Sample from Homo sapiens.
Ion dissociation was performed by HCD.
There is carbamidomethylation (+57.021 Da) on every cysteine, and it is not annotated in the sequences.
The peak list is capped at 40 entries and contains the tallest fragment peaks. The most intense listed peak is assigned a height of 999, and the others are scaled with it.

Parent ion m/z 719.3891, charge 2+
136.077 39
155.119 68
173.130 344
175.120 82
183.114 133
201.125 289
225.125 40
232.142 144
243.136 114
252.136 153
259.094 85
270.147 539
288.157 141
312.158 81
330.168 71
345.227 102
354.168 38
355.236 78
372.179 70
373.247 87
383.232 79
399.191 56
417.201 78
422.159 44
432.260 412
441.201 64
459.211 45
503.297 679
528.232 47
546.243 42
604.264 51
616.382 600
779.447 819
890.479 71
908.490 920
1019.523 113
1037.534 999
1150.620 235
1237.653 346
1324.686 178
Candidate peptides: {"LSSLEEYLASLGR": "99%"}
Formula: C63H104N16O22
Calculated monoisotopic mass: 1436.7511 Da
Precursor error: +8.7 ppm
Cleavages seen: 12 of 12
Neutral mass: 1436.764 Da
Order taken from the database: none
Labelled peaks: 175.120 (y1) | 232.142 (y2) | 345.227 (y3) | 432.260 (y4) | 503.297 (y5) | 616.382 (y6) | 779.447 (y7) | 908.490 (y8) | 1037.534 (y9) | 1150.620 (y10) | 1237.653 (y11) | 1324.686 (y12) | 201.125 (b2) | 288.157 (b3) | 890.479 (y8-18) | 1019.523 (y9-18) | 183.114 (b2-18) | 270.147 (b3-18) | 383.232 (b4-18) | 173.130 (a2) | 225.125 (int LE-18) | 243.136 (int LE) | 259.094 (int EE) | 312.158 (int SLE-18) | 330.168 (int SLE) | 354.168 (int LEE-18) | 372.179 (int LEE) | 417.201 (int SSLE) | 422.159 (int EEY) | 459.211 (int SLEE) | 136.077 (imm Y)